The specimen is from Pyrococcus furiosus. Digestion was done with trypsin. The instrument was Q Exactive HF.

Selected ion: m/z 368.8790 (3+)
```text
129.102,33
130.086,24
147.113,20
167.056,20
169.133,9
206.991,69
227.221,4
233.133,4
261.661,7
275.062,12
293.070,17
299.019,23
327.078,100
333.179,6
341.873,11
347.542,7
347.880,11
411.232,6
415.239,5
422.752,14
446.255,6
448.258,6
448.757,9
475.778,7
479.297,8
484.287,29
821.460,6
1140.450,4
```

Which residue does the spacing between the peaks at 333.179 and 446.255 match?
The interval measures 113.076 and matches leucine or isoleucine (L/I), residue mass 113.084.

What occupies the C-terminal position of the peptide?
The residue is lysine (K).

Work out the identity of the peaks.
129.102 y1-H2O, 130.086 y1-NH3, 147.113 y1, 233.133 a2, 333.179 y3, 347.542 precursor-CH4SO^3, 415.239 b8^2, 422.752 y8^2, 446.255 y4, 479.297 y9^2

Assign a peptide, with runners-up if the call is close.
M[+15.9949]IGRGKLGEK - confident, 99%